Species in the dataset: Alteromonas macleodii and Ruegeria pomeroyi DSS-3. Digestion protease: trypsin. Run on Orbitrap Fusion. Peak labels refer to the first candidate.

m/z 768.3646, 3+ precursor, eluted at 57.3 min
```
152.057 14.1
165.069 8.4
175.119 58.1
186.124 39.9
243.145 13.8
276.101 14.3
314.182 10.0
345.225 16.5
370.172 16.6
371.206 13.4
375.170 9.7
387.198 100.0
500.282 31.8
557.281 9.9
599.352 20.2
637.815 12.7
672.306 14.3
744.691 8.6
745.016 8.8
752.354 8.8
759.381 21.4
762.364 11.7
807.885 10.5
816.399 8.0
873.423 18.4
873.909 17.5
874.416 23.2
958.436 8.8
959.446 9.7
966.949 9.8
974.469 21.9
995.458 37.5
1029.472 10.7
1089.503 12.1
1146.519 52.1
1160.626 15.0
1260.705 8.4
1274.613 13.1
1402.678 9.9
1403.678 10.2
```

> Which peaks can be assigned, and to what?
y(1) 175.12
y(3) 387.20
y(4) 500.28
y(5) 599.35
y(6) 759.38
y(7) 873.42
y(8) 974.47
y(9) 1089.50
y(10) 1146.52
y(11) 1274.61
y(11)++ 637.82
y(13) 1402.68
y(14)++ 752.35
y(15)++ 816.40
y(16)++ 873.91
y(17)++ 966.95
y(18)++ 995.46
y(21)+++ 744.69
b(4) 314.18
b(5) 371.21
b(6) 557.28
b(7) 672.31
b(10) 958.44
b(11) 1029.47
y(3)-NH3 370.17
y(15)-NH3++ 807.89
p-H2O+++ 762.36
GK internal 186.12
GGK internal 243.15
y(16)++ 13C 874.42
b(10) 13C 959.45
y(13) 13C 1403.68

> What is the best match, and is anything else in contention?
AGGKGWDQTGAKGDTNC(+57.02)VIPDR (high)